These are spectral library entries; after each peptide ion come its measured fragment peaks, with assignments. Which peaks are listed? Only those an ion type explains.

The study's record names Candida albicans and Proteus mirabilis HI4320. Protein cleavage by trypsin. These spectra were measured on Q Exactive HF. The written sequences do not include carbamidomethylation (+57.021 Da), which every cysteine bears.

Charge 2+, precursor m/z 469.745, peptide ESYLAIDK
129.102[0.35] = y1-18
130.086[0.23] = y1-17
136.076[1.00] = immonium Y
147.113[0.36] = y1
189.087[0.05] = a2
199.072[0.06] = b2-18
244.130[0.07] = y2-18
262.139[0.36] = y2
375.224[0.13] = y3
405.222[0.03] = y7^2
435.226[0.03] = int(SYLA)
446.262[0.22] = y4
559.343[0.10] = y5
Conf.: confident

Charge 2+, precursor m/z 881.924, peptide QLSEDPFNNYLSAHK
120.081[0.26] = immonium F
129.102[0.15] = y1-18
136.075[0.18] = immonium Y
147.112[0.14] = y1
189.085[0.10] = int(SE-28)
199.070[0.21] = int(SE-18)
201.123[0.13] = int(LS)
209.103[0.14] = int(AH)
214.155[1.00] = a2
217.080[0.36] = int(SE)
224.138[0.23] = b2-18
225.122[0.22] = b2-17
242.149[0.31] = b2
266.161[0.18] = y2-18
284.171[0.44] = y2
311.171[0.14] = b3-18
312.155[0.27] = b3-17
314.097[0.21] = int(SED-18)
329.179[0.11] = b3
332.108[0.40] = int(SED)
355.207[0.16] = y3
359.170[0.21] = int(PFN)
440.213[0.11] = b4-18
442.238[0.33] = y4
473.211[0.22] = int(PFNN)
555.240[0.36] = b5-18
555.326[0.23] = y5
718.387[0.17] = y6
749.363[0.12] = int(PFNNYL)
832.423[0.17] = y7
946.457[0.20] = y8
1093.538[0.11] = y9
1190.578[0.39] = y10
1191.584[0.41] = y10+i
Conf.: confident

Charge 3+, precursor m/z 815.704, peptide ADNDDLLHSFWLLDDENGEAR
120.081[0.13] = immonium F
158.092[0.08] = y1-17
159.077[0.15] = a2
159.091[1.00] = immonium W
175.119[0.43] = y1
187.071[0.17] = b2
201.124[0.12] = int(DL-28)
225.098[0.14] = int(HS)
229.119[0.07] = int(DL)
230.077[0.12] = int(DN)
245.077[0.06] = int(DE)
246.156[0.49] = y2
251.151[0.06] = int(LH)
272.174[0.16] = int(WL-28)
300.170[0.10] = int(WL)
301.114[0.13] = b3
344.146[0.07] = int(DDL)
345.103[0.14] = int(DND)
416.141[0.07] = b4
432.220[0.25] = y4
529.239[0.11] = y5-17
546.263[0.45] = y5
644.256[0.10] = b6
657.294[0.15] = y6-18
675.307[0.55] = y6
757.335[0.09] = b7
773.305[0.10] = y7-17
790.332[0.54] = y7
887.353[0.10] = y8-18
888.335[0.08] = y8-17
894.388[0.13] = b8
905.359[0.89] = y8
963.421[0.07] = b9-18
981.422[0.14] = b9
1018.443[0.53] = y9
1110.488[0.13] = b10-18
1128.493[0.17] = b10
1131.521[0.21] = y10
1314.564[0.12] = b11
Conf.: confident

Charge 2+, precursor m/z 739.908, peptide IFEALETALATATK
120.081[1.00] = immonium F
129.103[0.08] = y1-18
130.087[0.04] = y1-17
147.113[0.09] = y1
155.082[0.04] = int(TA-18)
157.134[0.09] = int(AL-28)
173.092[0.13] = int(TA)
185.129[0.10] = int(AL)
201.087[0.12] = int(EA)
215.139[0.04] = int(LE-28)
230.151[0.05] = y2-18
233.165[0.98] = a2
243.134[0.10] = int(LE)
248.160[0.17] = y2
249.124[0.11] = int(FE-28)
261.160[0.50] = b2
268.165[0.06] = int(TAL-18)
277.118[0.33] = int(FE)
284.125[0.07] = int(ETA-18)
286.177[0.07] = int(TAL)
296.161[0.05] = int(EAL-18)
302.135[0.10] = int(ETA)
314.170[0.11] = int(EAL)
319.198[0.14] = y3
345.179[0.04] = int(ATAT)
348.156[0.37] = int(FEA)
357.215[0.07] = int(TALA)
390.203[0.22] = b3
402.233[0.04] = y4-18
415.220[0.10] = int(ALET)
420.245[0.26] = y4
461.239[0.10] = b4
473.274[0.06] = y5-18
491.282[0.26] = y5
604.362[0.14] = y6
675.402[0.12] = y7
776.451[0.19] = y8
887.481[0.03] = y9-18
905.492[0.16] = y9
1018.578[0.11] = y10
1089.616[0.10] = y11
1218.655[0.09] = y12
Conf.: confident